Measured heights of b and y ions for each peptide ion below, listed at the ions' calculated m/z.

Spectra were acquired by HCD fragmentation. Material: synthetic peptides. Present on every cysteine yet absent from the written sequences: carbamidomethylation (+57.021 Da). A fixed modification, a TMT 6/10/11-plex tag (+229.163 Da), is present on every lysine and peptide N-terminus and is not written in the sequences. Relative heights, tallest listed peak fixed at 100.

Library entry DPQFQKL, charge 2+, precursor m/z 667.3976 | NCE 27
345.197 100 b1
442.250 1 b2
489.360 5 y2
495.303 11 y6(2+)
570.308 4 b3
601.850 20 b6(2+)
617.418 5 y3
717.377 4 b4
764.487 6 y4
845.435 3 b5
892.545 1 y5
989.598 40 y6

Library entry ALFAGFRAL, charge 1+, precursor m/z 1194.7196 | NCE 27
414.291 22 b2
561.360 18 b3
632.397 28 b4
689.418 17 b5
836.487 27 b6
992.588 100 b7
1063.625 76 b8

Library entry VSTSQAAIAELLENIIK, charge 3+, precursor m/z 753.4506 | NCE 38
329.239 7 b1
376.276 100 y1
489.360 90 y2
517.318 5 b3
602.444 16 y3
716.487 25 y4
732.409 14 b5
803.446 17 b6
845.529 28 y5
874.483 71 b7
958.613 12 y6
987.567 23 b8
1058.604 7 b9
1071.698 4 y7
1187.647 15 b10
1300.731 6 b11

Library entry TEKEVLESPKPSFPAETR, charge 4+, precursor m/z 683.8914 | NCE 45
175.119 57 y1
276.167 100 y2
287.153 1 y5(2+)
331.218 12 b1
405.209 3 y3
409.263 9 b3(2+)
460.260 18 b2
473.784 61 b4(2+)
476.246 4 y4
523.318 41 b5(2+)
573.299 36 y5
579.860 27 b6(2+)
610.371 13 b10(3+)
644.382 34 b7(2+)
671.733 7 b12(3+)
679.885 10 y10(2+)
687.898 17 b8(2+)
720.367 10 y6
720.755 2 b13(3+)
723.401 8 y11(2+)
736.424 3 b9(2+)
787.922 2 y12(2+)
801.449 2 y17(3+)
807.400 14 y7
817.518 5 b3
844.464 5 y13(2+)
853.482 2 b17(3+)
893.999 1 y14(2+)
904.452 84 y8
915.053 3 b10(2+)
946.561 16 b4
1045.629 11 b5
1158.714 8 b6
1261.710 2 y9
1287.756 10 b7
1358.763 6 y10
1374.788 4 b8
1445.795 4 y11
1574.838 2 y12
1687.922 2 y13

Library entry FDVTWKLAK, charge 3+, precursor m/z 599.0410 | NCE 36
376.276 40 y1
377.239 24 b1
447.313 49 y2
459.331 21 y4(2+)
492.266 100 b2
552.371 29 y5(2+)
560.397 50 y3
591.334 25 b3
602.895 40 y6(2+)
618.363 55 b6(2+)
652.429 94 y7(2+)
674.905 28 b7(2+)
692.382 25 b4
709.942 46 y8(2+)
710.424 56 b8(2+)
878.461 9 b5
917.655 10 y4
1103.734 6 y5
1204.782 5 y6
1235.719 3 b6
1419.840 1 b8

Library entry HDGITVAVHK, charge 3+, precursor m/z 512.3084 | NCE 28
257.171 43 y2(2+)
270.142 2 b3(2+)
306.705 14 y3(2+)
342.224 14 y4(2+)
376.276 43 y1
377.208 22 b5(2+)
391.758 4 y5(2+)
426.742 20 b6(2+)
442.282 7 y6(2+)
462.261 47 b7(2+)
482.256 5 b2
511.795 100 b8(2+)
513.335 56 y2
527.335 4 y8(2+)
539.278 3 b3
580.325 10 b9(2+)
612.403 19 y3
652.362 8 b4
683.440 15 y4
753.409 10 b5
852.478 4 b6
923.515 16 b7
1022.583 12 b8

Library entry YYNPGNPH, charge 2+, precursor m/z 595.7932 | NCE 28
156.077 20 y1
253.130 89 y2
367.172 3 y3
393.234 6 b1
521.247 10 y5
556.297 8 b2
635.290 1 y6
670.340 45 b3
767.393 2 b4
824.414 17 b5
938.457 100 b6
1035.510 2 b7

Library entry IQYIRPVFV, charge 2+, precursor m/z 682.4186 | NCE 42
118.086 4 y1
265.155 37 y2
343.254 57 b1
452.284 30 b5(2+)
461.276 14 y4
471.313 89 b2
500.811 6 b6(2+)
550.345 6 b7(2+)
617.377 11 y5
623.879 5 b8(2+)
634.376 100 b3
730.461 10 y6
747.460 34 b4
893.524 14 y7
1021.583 32 y8

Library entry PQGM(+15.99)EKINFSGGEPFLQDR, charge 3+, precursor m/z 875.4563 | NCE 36
175.119 100 y1
290.146 7 y2
418.204 6 y3
455.282 18 b2
512.303 8 b3
531.289 8 y4
573.323 13 b6(2+)
629.865 7 b7(2+)
678.357 5 y5
686.887 12 b8(2+)
760.421 7 b9(2+)
775.410 76 y6
803.937 2 b10(2+)
832.448 4 b11(2+)
860.958 4 b12(2+)
904.452 6 y7
918.994 13 y14(2+)
925.480 23 b13(2+)
961.474 10 y8
983.515 15 y15(2+)
1018.495 27 y9
1047.540 6 b15(2+)
1105.527 31 y10
1225.625 6 b18(2+)
1252.596 19 y11
1366.639 27 y12
1479.723 11 y13

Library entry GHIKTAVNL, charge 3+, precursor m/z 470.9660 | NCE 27
132.102 8 y1
212.629 1 b2(2+)
246.145 28 y2
345.213 4 y3
424.251 12 b2
447.800 29 b4(2+)
498.324 14 b5(2+)
517.298 1 y5
533.842 67 b6(2+)
537.335 1 b3
583.377 100 b7(2+)
640.398 42 b8(2+)
874.556 2 y6

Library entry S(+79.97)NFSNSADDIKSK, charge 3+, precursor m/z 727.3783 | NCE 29
376.276 11 y1
397.169 13 b1
410.786 9 y3(2+)
463.308 14 y2
467.328 100 y4(2+)
511.211 2 b2
524.842 62 y5(2+)
582.355 5 y6(2+)
617.874 8 y7(2+)
658.280 5 b3
661.390 10 y8(2+)
718.411 16 y9(2+)
761.927 15 y10(2+)
820.566 4 y3
835.462 10 y11(2+)
859.414 4 b11(2+)
892.483 18 y12(2+)
933.650 2 y4
1132.451 7 b8
1247.478 9 b9

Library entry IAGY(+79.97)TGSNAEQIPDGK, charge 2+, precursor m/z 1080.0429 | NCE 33
343.254 21 b1
376.276 6 y1
414.291 17 b2
433.297 76 y2
471.313 5 b3
548.324 3 y3
645.377 100 y4
714.343 9 b4
758.461 12 y5
815.390 5 b5
872.412 2 b6
886.520 6 y6
959.444 1 b7
1015.562 5 y7
1073.487 5 b8
1086.599 4 y8
1144.524 5 b9
1200.642 2 y9
1273.566 8 b10
1287.674 2 y10
1344.696 3 y11
1401.625 12 b11
1445.743 2 y12
1514.709 19 b12
1726.789 9 b14
1745.794 2 y14
1816.832 3 y15

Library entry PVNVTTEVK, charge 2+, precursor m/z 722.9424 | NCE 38
327.223 8 b1
376.276 100 y1
426.291 49 b2
475.344 46 y2
540.334 73 b3
604.387 20 y3
639.403 39 b4
705.434 38 y4
740.450 25 b5
806.482 45 y5
841.498 7 b6
905.551 13 y6
970.541 40 b7
1019.593 23 y7
1069.609 15 b8